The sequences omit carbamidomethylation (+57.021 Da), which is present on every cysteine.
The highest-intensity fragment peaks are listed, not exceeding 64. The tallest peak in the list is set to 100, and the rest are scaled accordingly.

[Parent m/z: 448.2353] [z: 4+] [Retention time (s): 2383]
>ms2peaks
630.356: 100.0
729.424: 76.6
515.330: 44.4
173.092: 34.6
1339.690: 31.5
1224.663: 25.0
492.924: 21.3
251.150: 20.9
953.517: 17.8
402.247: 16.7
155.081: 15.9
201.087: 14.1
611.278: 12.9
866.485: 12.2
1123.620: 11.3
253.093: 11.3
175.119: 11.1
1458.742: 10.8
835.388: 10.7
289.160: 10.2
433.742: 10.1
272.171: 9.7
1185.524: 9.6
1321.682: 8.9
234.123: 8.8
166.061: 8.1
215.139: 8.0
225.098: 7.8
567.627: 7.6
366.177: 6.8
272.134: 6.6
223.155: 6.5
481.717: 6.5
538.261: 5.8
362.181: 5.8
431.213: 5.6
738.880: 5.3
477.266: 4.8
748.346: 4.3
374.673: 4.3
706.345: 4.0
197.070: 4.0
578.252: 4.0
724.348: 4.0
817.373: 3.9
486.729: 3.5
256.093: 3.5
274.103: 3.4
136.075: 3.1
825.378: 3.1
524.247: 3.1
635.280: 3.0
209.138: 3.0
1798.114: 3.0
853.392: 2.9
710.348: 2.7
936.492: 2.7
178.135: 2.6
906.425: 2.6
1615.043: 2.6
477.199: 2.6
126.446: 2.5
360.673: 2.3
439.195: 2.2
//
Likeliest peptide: AELHDTGLSHVDILNR
Match confidence: 0.99
Modifications: none; Elemental formula: C76H124N24O26; Protein: Uncharacterized protein (SMACR_09267, A0A8S8ZEP6); Protein positions: 649-664; Species: Sordaria macrospora; Order taken from the database: A1-E2, G7-L8
Assigned peaks: y1 175.119, y2 289.160, y3 402.247, y4 515.330, y5 630.356, y6 729.424, y7 866.485, y7++ 433.742, y8 953.517, y8++ 477.266, y10 1123.620, y11 1224.663, y12 1339.690, y13++ 738.880, y13+++ 492.924, b2 201.087, y2-NH3 272.134, y8-NH3 936.492, y12-H2O 1321.682, y13-H2O 1458.742, b9-H2O 906.425, a2 173.092, int(LH-CO) 223.155, int(SH) 225.098, int(LH) 251.150, int(HD) 253.093, int(DTG-H2O) 256.093, int(DTG) 274.103, int(LHD) 366.177, int(SHVD) 439.195

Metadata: Sampled organism(s): Sordaria macrospora. Sample details: strain: R19027 (wild type); genotype: wild type; genome: PRJNA391581; material: mycelium; time: 7 days; medium: BMM liquid medium; method: trypsin digestion, pH 8. Enzymatic digestion was performed using trypsin.